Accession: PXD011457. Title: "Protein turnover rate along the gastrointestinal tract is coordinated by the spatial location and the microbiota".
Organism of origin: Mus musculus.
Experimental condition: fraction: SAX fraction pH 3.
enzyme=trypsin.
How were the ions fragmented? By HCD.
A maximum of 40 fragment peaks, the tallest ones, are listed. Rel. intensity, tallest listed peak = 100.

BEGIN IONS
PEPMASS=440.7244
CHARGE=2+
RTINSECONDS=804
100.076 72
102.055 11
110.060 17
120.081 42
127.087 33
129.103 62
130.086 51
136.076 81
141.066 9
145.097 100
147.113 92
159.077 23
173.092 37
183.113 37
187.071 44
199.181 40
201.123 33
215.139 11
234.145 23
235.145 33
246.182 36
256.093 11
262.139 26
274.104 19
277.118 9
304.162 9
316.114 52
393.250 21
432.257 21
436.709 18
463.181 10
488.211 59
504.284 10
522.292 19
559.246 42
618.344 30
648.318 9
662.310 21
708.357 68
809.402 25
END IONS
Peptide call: ATGEEFVK
Assignment confidence: probable, 95%
Formula: C39H61N9O14
Precursor neutral mass: 879.434 Da
Matched peaks: immonium E (102.06); immonium F (120.08); y1-H2O (129.10); y1-NH3 (130.09); a2 (145.10); y1 (147.11); b2 (173.09); y2 (246.18); internal GEE (316.11); y3 (393.25); internal GEEF (463.18); y4-H2O (504.28); y4 (522.29); y6 (708.36); y7 (809.40)